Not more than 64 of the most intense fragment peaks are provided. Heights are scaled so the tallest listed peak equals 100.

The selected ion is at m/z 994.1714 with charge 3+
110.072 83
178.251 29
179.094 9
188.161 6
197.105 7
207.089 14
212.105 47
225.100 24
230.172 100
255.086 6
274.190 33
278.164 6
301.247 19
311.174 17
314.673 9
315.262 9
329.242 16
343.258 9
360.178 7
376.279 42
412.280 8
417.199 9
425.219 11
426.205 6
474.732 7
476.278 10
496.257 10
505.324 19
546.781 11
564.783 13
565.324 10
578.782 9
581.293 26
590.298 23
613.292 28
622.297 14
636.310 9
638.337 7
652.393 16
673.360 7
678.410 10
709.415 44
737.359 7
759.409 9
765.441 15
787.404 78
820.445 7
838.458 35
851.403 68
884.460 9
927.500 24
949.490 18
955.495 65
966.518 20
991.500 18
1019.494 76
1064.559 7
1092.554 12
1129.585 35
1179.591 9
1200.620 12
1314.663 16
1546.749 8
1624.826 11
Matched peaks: 376.279 (y1) | 505.324 (y2) | 652.393 (y3) | 709.415 (y4) | 838.458 (y5) | 966.518 (y6) | 1129.585 (y7) | 1200.620 (y8) | 1314.663 (y9) | 1624.826 (y12) | 329.242 (b1) | 476.278 (b2) | 636.310 (b3) | 737.359 (b4) | 851.403 (b5) | 1019.494 (b7) | 578.782 (b8 2+) | 622.297 (b9 2+) | 820.445 (y5-H2O) | 949.490 (y6-NH3) | 412.280 (b2-CH4SO) | 673.360 (b4-CH4SO) | 787.404 (b5-CH4SO) | 884.460 (b6-CH4SO) | 955.495 (b7-CH4SO) | 1092.554 (b8-CH4SO) | 1179.591 (b9-CH4SO) | 613.292 (b9-H2O 2+) | 301.247 (a1) | 991.500 (a7) | 197.105 (int(HS-CO)) | 207.089 (int(HS-H2O)) | 212.105 (int(NP)) | 225.100 (int(HS)) | 311.174 (int(PNV)) | 425.219 (int(PNVN)) | 496.257 (int(PNVNA)) | 110.072 (immonium H) | 230.172 (whole tag)
Peptide: [TMT6plex]-VM[Oxidation]C[Carbamidomethyl]TNPAHSLPNVNAYQEGFEK[TMT6plex]
How sure: 0.99
Competing matches: -
Modified residues: a TMT 6/10/11-plex tag on the N-terminus, oxidation on M2, carbamidomethylation on C3 and a TMT 6/10/11-plex tag on K22; Calculated mass: 2979.4625 Da; Matched intensity: 77%; Backbone bonds with an ion: 18 of 21; Organism: Desulfitobacterium hafniense; Precursor neutral mass: 2979.492 Da; Residues the ladder does not order: P6-A7, P11-V13

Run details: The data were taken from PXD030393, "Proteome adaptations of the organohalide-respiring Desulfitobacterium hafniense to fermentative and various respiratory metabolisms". Taxonomy: Desulfitobacterium hafniense DCB-2. Enzyme: trypsin. Measured on Orbitrap Fusion Lumos (HCD).